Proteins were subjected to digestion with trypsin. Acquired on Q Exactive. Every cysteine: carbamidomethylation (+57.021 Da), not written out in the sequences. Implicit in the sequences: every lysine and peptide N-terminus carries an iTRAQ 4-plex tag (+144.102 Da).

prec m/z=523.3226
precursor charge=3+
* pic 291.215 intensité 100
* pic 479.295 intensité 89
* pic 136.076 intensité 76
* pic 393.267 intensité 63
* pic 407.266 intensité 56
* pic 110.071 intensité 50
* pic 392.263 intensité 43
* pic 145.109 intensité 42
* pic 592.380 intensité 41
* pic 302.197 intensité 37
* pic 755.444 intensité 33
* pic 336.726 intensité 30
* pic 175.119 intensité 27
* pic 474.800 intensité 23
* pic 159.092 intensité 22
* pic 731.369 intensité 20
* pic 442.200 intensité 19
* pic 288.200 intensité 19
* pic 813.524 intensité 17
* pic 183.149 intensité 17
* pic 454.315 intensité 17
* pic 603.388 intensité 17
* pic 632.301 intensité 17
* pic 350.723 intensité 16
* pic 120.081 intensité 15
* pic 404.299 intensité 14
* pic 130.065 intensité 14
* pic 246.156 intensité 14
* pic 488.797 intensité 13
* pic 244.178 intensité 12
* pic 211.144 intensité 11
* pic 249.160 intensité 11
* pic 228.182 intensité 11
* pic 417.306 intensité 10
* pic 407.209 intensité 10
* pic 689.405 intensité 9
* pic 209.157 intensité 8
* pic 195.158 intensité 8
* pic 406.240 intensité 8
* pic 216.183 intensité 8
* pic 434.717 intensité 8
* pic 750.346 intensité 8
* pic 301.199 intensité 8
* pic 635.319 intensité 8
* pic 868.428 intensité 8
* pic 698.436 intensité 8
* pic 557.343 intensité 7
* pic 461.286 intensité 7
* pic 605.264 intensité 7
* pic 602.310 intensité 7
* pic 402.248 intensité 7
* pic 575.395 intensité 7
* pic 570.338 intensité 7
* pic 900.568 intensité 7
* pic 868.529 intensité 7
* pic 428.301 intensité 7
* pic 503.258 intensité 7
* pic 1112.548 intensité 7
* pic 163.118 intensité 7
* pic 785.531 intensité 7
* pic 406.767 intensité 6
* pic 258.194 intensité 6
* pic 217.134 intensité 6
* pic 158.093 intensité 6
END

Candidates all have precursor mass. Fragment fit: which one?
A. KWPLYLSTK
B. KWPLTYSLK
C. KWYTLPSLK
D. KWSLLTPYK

Candidate A, KWPLYLSTK. Totals of matched b and y ions: 14 for A, 11 for B, 6 for C and 6 for D.

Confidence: high
Explained peaks:
- 291.215: y1
- 479.295: y3
- 136.076: imm. Y
- 407.266: b4^2
- 392.263: y2
- 145.109: whole tag
- 592.380: y4
- 302.197: b2^2
- 755.444: y5
- 159.092: imm. W
- 813.524: b4
- 183.149: int PL-CO
- 603.388: b2
- 350.723: b3^2
- 488.797: b5^2
- 211.144: int PL
- 417.306: b1
- 209.157: b1^2
- 461.286: y3-H2O
- 575.395: a2
- 868.529: y6
- 785.531: a4